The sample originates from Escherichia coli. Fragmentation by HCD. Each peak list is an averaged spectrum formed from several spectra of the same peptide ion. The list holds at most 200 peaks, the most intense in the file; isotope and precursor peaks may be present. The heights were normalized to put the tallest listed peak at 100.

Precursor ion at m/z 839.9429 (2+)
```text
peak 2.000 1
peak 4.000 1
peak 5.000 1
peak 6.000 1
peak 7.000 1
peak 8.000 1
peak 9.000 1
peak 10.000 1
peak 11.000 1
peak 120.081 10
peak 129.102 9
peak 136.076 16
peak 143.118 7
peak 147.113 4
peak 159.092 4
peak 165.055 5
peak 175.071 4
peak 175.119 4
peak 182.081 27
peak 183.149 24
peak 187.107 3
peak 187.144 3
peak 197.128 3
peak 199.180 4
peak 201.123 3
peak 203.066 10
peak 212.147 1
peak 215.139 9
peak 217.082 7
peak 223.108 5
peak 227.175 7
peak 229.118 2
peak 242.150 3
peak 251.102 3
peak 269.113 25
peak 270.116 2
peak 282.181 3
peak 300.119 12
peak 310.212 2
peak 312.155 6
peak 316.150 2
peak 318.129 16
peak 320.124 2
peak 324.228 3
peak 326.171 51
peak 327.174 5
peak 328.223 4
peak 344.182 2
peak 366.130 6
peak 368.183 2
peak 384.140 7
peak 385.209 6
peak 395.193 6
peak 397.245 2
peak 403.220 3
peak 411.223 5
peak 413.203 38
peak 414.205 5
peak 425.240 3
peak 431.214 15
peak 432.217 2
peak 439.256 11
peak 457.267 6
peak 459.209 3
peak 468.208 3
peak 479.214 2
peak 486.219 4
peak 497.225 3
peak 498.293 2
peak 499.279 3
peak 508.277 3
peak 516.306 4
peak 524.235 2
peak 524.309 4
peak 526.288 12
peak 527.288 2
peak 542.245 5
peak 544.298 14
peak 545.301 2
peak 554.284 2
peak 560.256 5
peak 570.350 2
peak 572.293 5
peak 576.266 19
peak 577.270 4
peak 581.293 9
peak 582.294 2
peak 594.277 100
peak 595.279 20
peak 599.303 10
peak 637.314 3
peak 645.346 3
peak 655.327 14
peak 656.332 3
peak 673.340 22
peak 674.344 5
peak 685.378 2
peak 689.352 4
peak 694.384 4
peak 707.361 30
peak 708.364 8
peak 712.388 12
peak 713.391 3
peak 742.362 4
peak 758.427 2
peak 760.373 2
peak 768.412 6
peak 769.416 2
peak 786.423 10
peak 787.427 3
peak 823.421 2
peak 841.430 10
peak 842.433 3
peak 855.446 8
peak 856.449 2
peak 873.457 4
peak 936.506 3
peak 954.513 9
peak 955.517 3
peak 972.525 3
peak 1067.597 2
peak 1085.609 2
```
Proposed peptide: TDTLLEISVLPLDSY (confident)
Formula: C76H123N15O27
Calculated mass: 1677.8713 Da
Cleavages seen: 13 of 14
Source protein: Outer membrane protein Slp (slp, P37194)
Location: 67-81
Organism: Escherichia coli
Ion assignments: 182.081 = y1; 269.113 = y2; 384.140 = y3; 497.225 = y4; 594.277 = y5; 707.361 = y6; 217.082 = b2; 318.129 = b3; 431.214 = b4; 544.298 = b5; 673.340 = b6; 786.423 = b7; 873.457 = b8; 972.525 = b9; 1085.609 = b10; 251.102 = y2-H2O; 366.130 = y3-H2O; 479.214 = y4-H2O; 576.266 = y5-H2O; 689.352 = y6-H2O; 300.119 = b3-H2O; 413.203 = b4-H2O; 526.288 = b5-H2O; 655.327 = b6-H2O; 768.412 = b7-H2O; 855.446 = b8-H2O; 954.513 = b9-H2O; 1067.597 = b10-H2O; 403.220 = a4; 516.306 = a5; 645.346 = a6; 758.427 = a7; 175.071 = int DS-CO; 187.107 = int SV; 187.144 = int TL-CO; 197.128 = int TL-H2O; 199.180 = int LL-CO; 201.123 = int IS; 203.066 = int DS; 215.139 = int TL; 227.175 = int LL; 229.118 = int LD; 310.212 = int VLP; 316.150 = int LDS; 324.228 = int LPL; 326.171 = int PLD; 328.223 = int TLL; 397.245 = int SVLP; 439.256 = int LPLD; 457.267 = int TLLE; 136.076 = Imm-Y; 270.116 = y2 13C; 327.174 = int PLD 13C; 414.205 = b4-H2O 13C; 432.217 = b4 13C; 527.288 = b5-H2O 13C; 545.301 = b5 13C; 577.270 = y5-H2O 13C; 595.279 = y5 13C; 656.332 = b6-H2O 13C; 674.344 = b6 13C; 708.364 = y6 13C; 769.416 = b7-H2O 13C; 787.427 = b7 13C; 856.449 = b8-H2O 13C; 955.517 = b9-H2O 13C